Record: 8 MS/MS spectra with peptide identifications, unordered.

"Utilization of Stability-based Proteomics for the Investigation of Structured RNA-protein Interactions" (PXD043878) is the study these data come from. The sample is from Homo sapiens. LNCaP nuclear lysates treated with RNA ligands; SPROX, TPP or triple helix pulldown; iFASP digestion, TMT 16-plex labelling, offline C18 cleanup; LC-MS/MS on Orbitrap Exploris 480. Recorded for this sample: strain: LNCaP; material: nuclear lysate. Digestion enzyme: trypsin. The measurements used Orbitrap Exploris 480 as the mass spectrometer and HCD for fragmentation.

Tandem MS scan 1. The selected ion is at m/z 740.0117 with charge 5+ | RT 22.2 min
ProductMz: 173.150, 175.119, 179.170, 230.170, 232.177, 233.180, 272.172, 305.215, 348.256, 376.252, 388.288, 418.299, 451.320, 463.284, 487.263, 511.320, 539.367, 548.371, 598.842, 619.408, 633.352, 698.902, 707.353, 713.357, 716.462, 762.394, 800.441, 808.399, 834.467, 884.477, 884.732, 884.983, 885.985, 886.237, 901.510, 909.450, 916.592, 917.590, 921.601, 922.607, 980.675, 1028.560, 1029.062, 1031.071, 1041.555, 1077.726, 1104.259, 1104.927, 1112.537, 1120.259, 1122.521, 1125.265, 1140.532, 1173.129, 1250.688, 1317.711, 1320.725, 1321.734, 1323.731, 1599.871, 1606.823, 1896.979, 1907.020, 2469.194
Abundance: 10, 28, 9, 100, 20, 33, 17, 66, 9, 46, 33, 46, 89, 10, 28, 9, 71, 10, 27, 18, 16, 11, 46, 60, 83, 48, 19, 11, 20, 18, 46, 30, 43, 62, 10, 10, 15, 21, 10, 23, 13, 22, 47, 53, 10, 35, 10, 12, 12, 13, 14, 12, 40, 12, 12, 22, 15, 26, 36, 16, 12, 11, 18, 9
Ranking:
  (tmtpro)-SEGEGK(tmtpro)PQGEGK(tmtpro)PASQAK(tmtpro)PESQPR, probable, 90%
Fragment ions: [(175.12, "y1"), (272.17, "y2"), (305.22, "whole tag"), (487.26, "y4"), (598.84, "b6(2+)"), (707.35, "b4"), (713.36, "y6"), (800.44, "y12(2+)"), (1250.69, "y18(2+)"), (1599.87, "y12")]

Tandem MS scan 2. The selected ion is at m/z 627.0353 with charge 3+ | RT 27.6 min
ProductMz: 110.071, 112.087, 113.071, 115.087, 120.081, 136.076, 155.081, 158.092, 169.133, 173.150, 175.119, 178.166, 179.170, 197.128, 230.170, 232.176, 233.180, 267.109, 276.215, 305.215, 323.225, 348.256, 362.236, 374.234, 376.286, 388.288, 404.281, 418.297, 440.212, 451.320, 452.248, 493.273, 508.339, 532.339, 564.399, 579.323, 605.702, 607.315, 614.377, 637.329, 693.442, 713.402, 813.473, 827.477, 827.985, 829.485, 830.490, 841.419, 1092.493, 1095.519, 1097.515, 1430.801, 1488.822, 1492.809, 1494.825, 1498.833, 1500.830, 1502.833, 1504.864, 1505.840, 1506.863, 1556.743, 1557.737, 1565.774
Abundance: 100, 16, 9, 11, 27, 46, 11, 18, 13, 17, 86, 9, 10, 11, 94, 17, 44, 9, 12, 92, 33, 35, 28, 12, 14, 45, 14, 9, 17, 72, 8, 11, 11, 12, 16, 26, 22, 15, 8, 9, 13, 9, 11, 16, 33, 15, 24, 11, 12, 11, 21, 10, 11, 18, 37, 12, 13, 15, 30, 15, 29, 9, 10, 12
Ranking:
  (tmtpro)-GMNM(ox)K(tmtpro)EIK(tmtpro), probable, 90%
Fragment ions: [(305.22, "whole tag"), (362.24, "b1"), (451.32, "y1"), (493.27, "b2"), (564.40, "y2"), (579.32, "a3"), (605.70, "prec-CH4SO(3+)"), (607.32, "b3"), (693.44, "y3"), (1500.83, "y7-NH3")]

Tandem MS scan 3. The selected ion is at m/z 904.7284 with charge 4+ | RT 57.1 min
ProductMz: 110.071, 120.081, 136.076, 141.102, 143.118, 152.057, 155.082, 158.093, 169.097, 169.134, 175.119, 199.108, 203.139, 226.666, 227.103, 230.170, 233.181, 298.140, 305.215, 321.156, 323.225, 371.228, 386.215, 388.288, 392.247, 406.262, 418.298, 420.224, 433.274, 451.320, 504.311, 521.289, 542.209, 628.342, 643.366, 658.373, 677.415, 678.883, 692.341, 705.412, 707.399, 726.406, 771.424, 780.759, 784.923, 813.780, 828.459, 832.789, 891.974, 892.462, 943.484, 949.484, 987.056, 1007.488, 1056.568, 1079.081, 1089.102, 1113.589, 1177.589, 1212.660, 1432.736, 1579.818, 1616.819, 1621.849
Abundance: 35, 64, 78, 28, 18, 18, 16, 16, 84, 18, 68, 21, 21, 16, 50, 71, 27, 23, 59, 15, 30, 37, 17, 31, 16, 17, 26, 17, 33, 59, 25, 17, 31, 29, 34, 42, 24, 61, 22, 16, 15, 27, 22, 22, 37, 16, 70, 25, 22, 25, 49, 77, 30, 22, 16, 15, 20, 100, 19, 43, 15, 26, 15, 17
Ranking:
  (tmtpro)-QAPASRNEK(tmtpro)APVDFGYVGIDSILEQM(ox)R, probable, 90%
Fragment ions: [(120.08, "immonium F"), (136.08, "immonium Y"), (158.09, "y1-NH3"), (175.12, "y1"), (305.22, "whole tag"), (386.22, "y3-CH4SO"), (433.27, "b1"), (504.31, "b2"), (628.34, "y5-CH4SO"), (658.37, "b13(3+)"), (692.34, "y5"), (707.40, "b14(3+)"), (726.41, "b15(3+)"), (780.76, "b16(3+)"), (813.78, "b17(3+)"), (828.46, "y7-CH4SO"), (832.79, "b18(3+)"), (892.46, "y7"), (943.48, "y8-CH4SO"), (987.06, "b13(2+)"), (1007.49, "y8"), (1056.57, "y9-CH4SO"), (1089.10, "b15(2+)"), (1113.59, "y10-CH4SO"), (1177.59, "y10"), (1212.66, "y11-CH4SO"), (1432.74, "y13-CH4SO"), (1579.82, "y14-CH4SO")]

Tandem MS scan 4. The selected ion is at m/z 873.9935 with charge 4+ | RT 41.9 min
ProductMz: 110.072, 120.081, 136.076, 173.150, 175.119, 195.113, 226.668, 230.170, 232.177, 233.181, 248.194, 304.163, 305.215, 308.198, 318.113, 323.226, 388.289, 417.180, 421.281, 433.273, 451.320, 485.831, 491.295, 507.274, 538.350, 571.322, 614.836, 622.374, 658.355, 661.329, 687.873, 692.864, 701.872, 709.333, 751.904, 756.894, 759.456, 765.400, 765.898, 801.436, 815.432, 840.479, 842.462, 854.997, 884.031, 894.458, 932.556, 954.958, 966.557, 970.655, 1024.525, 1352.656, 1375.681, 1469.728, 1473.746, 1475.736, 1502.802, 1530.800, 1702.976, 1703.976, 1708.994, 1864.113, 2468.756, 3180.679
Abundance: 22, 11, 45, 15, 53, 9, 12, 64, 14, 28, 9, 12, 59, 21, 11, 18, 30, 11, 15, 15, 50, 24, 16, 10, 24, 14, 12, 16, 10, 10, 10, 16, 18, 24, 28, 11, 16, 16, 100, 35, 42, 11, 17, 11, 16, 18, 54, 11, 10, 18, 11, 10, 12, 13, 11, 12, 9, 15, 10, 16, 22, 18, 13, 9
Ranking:
  (tmtpro)-SDSDK(tmtpro)SSSQVPPILQETDK(tmtpro)SK(tmtpro), secure, 99%
Fragment ions: [(305.22, "whole tag"), (308.20, "int. PPI"), (421.28, "int. PPIL"), (451.32, "y1"), (485.83, "y3(2+)"), (507.27, "b2"), (538.35, "y2"), (571.32, "b5(2+)"), (614.84, "b6(2+)"), (658.36, "b7(2+)"), (692.86, "b8-H2O(2+)"), (701.87, "b8(2+)"), (709.33, "b4"), (756.89, "b9-H2O(2+)"), (765.90, "b9(2+)"), (815.43, "b10(2+)"), (884.03, "y10(2+)"), (932.56, "y11(2+)"), (970.66, "y3"), (1502.80, "a9"), (1530.80, "b9"), (1864.11, "y11")]

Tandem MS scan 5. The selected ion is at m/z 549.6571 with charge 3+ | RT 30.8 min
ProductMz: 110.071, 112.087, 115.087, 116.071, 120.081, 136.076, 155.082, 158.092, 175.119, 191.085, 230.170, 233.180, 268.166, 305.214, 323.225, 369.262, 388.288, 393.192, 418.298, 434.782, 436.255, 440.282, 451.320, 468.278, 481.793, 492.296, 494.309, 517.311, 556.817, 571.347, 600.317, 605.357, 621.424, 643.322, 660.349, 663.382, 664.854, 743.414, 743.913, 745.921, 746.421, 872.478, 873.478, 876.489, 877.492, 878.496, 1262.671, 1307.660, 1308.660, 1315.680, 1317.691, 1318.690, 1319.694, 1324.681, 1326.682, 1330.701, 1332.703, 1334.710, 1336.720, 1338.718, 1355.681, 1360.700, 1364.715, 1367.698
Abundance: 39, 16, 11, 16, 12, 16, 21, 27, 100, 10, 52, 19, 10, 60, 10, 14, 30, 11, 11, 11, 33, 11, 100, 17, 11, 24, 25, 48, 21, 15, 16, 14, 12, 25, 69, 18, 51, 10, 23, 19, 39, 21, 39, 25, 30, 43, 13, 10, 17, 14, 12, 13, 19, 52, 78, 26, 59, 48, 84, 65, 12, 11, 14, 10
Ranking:
  (tmtpro)-YSK(tmtpro)PGLSMR, secure, 99%
Fragment ions: [(112.09, "immonium R-NH3"), (136.08, "immonium Y"), (158.09, "y1-NH3"), (175.12, "y1"), (305.21, "whole tag"), (393.19, "y3"), (440.28, "a1"), (468.28, "b1"), (494.31, "b3(2+)"), (571.35, "b5(2+)"), (643.32, "y6-NH3"), (660.35, "y6")]

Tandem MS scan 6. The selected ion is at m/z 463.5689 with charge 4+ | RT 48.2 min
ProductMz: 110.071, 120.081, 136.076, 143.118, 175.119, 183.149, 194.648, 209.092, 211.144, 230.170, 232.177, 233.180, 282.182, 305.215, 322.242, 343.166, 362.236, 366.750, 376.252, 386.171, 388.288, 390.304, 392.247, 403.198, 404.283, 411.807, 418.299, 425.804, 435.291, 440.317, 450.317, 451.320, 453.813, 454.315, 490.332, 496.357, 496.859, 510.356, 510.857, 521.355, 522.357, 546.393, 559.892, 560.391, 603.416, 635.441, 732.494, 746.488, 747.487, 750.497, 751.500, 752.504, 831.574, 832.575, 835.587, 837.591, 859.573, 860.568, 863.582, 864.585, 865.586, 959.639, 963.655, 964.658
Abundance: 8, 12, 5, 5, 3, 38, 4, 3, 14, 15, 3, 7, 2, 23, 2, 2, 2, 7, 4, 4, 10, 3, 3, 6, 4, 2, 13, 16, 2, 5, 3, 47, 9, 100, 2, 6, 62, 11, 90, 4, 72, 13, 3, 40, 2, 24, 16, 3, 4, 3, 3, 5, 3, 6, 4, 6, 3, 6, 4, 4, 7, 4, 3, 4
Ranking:
  (tmtpro)-LK(tmtpro)GIVPLAK(tmtpro), secure, 99%
Fragment ions: [(183.15, "int. PL-CO"), (211.14, "int. PL"), (282.18, "int. PLA"), (305.22, "whole tag"), (366.75, "y4(2+)"), (390.30, "a1"), (418.30, "b1"), (425.80, "b2(2+)"), (451.32, "y1"), (454.32, "b3(2+)"), (490.33, "int. K(tmtpro)G"), (510.86, "b4(2+)"), (522.36, "y2"), (560.39, "b5(2+)"), (603.42, "int. K(tmtpro)GI"), (635.44, "y3"), (732.49, "y4")]

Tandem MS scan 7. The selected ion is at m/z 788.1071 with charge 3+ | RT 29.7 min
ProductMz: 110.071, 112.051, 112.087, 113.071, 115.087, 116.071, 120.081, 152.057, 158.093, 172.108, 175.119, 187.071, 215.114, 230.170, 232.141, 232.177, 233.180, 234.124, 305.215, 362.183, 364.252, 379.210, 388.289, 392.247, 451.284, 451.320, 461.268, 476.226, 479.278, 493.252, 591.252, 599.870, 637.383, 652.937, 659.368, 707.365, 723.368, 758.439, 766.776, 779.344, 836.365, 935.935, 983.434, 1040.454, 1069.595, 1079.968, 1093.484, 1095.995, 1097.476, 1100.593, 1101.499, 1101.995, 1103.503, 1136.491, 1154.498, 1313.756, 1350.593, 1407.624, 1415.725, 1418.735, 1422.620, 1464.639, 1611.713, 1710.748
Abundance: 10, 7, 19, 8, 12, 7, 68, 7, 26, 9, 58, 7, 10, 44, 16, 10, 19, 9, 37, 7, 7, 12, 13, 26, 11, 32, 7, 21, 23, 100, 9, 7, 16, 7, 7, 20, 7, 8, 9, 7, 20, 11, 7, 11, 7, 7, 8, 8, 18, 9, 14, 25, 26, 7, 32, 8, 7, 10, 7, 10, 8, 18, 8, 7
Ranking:
  (tmtpro)-SSPM(ox)VQVDEK(tmtpro)GEK(tmtpro), probable, 90%
Fragment ions: [(305.22, "whole tag"), (364.25, "a1"), (392.25, "b1"), (451.28, "a2"), (451.32, "y1"), (461.27, "b2-H2O"), (479.28, "b2"), (599.87, "y5(2+)"), (637.38, "y3"), (659.37, "b4-CH4SO"), (723.37, "b4"), (758.44, "b5-CH4SO"), (766.78, "prec-CH4SO(3+)"), (1100.59, "b8-CH4SO"), (1313.76, "y6")]

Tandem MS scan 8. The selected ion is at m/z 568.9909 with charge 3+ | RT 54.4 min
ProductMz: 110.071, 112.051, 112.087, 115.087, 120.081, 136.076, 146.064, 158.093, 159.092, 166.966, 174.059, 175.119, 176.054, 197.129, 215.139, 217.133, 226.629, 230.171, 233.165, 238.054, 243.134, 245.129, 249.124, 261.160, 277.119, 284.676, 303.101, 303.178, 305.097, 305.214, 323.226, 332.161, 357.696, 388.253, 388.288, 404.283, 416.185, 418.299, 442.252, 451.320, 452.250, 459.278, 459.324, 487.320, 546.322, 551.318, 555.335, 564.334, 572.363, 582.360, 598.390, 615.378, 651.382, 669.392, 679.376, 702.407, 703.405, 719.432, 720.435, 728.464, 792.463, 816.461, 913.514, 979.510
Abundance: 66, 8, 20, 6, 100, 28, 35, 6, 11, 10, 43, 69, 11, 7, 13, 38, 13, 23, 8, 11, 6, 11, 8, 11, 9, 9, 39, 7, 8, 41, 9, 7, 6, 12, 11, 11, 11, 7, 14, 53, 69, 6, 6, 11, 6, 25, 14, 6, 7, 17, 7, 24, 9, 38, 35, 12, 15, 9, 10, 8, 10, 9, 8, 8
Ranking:
  (tmtpro)-M(ox)VQIPFSMK(tmtpro), secure, 99%
Fragment ions: [(120.08, "immonium F"), (305.21, "whole tag"), (332.16, "int. PFS"), (451.32, "y1"), (452.25, "b1"), (487.32, "b2-CH4SO"), (551.32, "b2"), (582.36, "y2"), (615.38, "b3-CH4SO"), (651.38, "a3"), (669.39, "y3"), (679.38, "b3"), (728.46, "b4-CH4SO"), (792.46, "b4"), (816.46, "y4"), (913.51, "y5")]